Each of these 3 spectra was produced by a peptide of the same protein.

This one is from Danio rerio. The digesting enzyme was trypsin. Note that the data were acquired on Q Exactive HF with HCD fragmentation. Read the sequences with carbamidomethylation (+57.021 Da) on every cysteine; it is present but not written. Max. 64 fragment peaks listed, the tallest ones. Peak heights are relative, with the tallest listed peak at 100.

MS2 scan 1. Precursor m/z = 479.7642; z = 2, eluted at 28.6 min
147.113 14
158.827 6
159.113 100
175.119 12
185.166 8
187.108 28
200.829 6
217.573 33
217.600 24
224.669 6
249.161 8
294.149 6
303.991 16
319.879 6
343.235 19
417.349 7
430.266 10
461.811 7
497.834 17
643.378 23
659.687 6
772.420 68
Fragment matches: 147.113 (y1) | 159.113 (a2) | 187.108 (b2) | 343.235 (y3) | 430.266 (y4) | 643.378 (y6) | 772.420 (y7)
Possible peptides:
1. SVENVSPVK: 0.99

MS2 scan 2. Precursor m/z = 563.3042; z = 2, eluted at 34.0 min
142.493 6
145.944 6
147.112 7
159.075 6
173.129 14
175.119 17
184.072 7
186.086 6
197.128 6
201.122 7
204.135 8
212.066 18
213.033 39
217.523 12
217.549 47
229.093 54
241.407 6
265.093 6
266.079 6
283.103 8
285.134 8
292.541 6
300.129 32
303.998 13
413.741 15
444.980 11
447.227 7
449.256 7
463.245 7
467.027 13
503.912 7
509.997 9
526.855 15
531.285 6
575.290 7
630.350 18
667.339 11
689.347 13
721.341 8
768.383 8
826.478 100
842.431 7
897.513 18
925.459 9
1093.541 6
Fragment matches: 175.119 (y1) | 186.086 (internal NA) | 197.128 (internal PV) | 212.066 (b2-NH3) | 229.093 (b2) | 283.103 (b3-NH3) | 300.129 (b3) | 413.741 (y7^2+) | 449.256 (y8^2+) | 531.285 (y4) | 630.350 (y5) | 826.478 (y7) | 897.513 (y8)
Possible peptides:
1. NNAPVVLQDR: 0.99

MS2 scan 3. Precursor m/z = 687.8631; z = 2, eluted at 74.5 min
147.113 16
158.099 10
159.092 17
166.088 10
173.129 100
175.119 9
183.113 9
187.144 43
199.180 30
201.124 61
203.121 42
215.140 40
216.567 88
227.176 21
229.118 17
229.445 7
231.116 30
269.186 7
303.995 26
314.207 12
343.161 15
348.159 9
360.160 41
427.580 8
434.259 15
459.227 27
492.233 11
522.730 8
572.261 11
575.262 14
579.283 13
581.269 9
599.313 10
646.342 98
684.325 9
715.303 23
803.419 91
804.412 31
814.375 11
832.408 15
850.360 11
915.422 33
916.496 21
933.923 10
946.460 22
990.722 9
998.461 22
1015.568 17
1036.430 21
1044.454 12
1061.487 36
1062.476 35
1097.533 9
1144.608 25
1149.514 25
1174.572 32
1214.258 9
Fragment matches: 147.113 (y1) | 203.121 (a2) | 231.116 (b2) | 360.160 (b3) | 459.227 (b4) | 492.233 (y4) | 803.419 (y7) | 916.496 (y8) | 1015.568 (y9) | 1144.608 (y10)
Possible peptides:
1. MVEVIPTLTDEK: 0.99
Likely also present: TLVM(+15.99)TVYDFDR/2 at m/z 688.33, with 175.119 (y1) | 215.140 (b2) | 314.207 (b3) | 715.303 (y5) | 814.375 (y6) | 915.422 (y7)

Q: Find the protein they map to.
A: Target of Myb protein 1 isoform 1 (tom1, A0A0R4IY33).

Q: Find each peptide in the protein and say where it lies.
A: NNAPVVLQDR (107-116), SVENVSPVK (168-176), MVEVIPTLTDEK (254-265).

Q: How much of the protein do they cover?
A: Of 454 residues, they cover 31 (7%).